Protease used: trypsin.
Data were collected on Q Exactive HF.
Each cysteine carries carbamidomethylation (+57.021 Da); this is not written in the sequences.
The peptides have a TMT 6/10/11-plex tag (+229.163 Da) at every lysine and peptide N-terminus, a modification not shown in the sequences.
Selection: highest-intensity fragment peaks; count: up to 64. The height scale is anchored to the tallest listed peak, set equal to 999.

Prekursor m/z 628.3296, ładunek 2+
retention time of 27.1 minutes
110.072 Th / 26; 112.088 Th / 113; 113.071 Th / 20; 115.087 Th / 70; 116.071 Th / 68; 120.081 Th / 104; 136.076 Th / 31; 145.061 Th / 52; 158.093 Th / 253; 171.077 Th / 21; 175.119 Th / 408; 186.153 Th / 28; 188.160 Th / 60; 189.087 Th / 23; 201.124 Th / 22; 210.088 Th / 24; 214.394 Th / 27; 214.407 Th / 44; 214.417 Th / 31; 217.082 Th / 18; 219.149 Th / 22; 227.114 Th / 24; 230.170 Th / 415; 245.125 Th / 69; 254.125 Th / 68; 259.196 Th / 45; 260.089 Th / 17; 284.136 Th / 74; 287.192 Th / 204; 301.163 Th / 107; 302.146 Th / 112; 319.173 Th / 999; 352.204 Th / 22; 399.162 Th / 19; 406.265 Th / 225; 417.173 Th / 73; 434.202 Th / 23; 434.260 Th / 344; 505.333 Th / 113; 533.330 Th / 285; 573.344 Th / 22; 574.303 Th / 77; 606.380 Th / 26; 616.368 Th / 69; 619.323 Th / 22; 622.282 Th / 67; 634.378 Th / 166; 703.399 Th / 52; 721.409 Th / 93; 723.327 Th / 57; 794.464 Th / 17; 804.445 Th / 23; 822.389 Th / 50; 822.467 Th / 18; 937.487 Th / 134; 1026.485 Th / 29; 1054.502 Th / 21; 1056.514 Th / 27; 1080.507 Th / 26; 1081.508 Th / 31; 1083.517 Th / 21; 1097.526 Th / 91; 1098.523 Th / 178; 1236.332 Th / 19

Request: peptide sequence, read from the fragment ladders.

In neutral form, the 2+ precursor at m/z 628.3296 has a mass of 1254.645 Da.

With water plus a proton (19.018) as the starting point, the y ladder from the C-terminus reads:
y1 175.119: +156.101 = R
y3 319.173: +144.054 = a mass that would fit G + S
y4 434.202: +115.029 = D
y6 622.282: +188.080 = a mass that would fit G + M, or S + T
y7 723.327: +101.045 = T
y8 822.389: +99.062 = V
End of the y ladder to MH+: 433.26 = a mass that would fit F + G, after taking off the terminal +229.16

The b ladder begins at 1.007 (a proton) and is read from the N-terminus:
b1 287.192: +286.185 = G with the terminal +229.16
b2 434.260: +147.068 = F
b3 533.330: +99.070 = V
b4 634.378: +101.048 = T
b5 721.409: +87.031 = S
b7 937.487: +216.078 = a mass that would fit D + T, or E + S
Gap between the last b ion and the whole peptide (MH+, less water): 300.15 = a gap of unknown composition

The complement of y 434.202 lies 101.05 from b 721.409: T

Putting the steps together: GFVTSTD(144.054 Da)R. This is not a full sequence.

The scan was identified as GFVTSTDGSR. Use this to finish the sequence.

GS accounts for the 144.054 gap (calc. 144.053).
Total: 1254.641 Da calculated, 1254.645 Da from the precursor.

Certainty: 0.99
Peak identities: {"112.088": "imm. R-NH3", "120.081": "imm. F", "145.061": "int GS", "158.093": "y1-NH3", "171.077": "int TS-H2O", "175.119": "y1", "189.087": "int TS", "201.124": "int VT", "217.082": "int TD", "230.170": "intact tag", "245.125": "y2-NH3", "259.196": "a1", "260.089": "int DGS", "287.192": "b1", "301.163": "y3-H2O", "302.146": "y3-NH3", "319.173": "y3", "406.265": "a2", "417.173": "y4-NH3", "434.202": "y4", "434.260": "b2", "505.333": "a3", "533.330": "b3", "606.380": "a4", "616.368": "b4-H2O", "619.323": "precursor-H2O++", "622.282": "y6", "634.378": "b4", "703.399": "b5-H2O", "721.409": "b5", "723.327": "y7", "804.445": "b6-H2O", "822.389": "y8", "937.487": "b7"}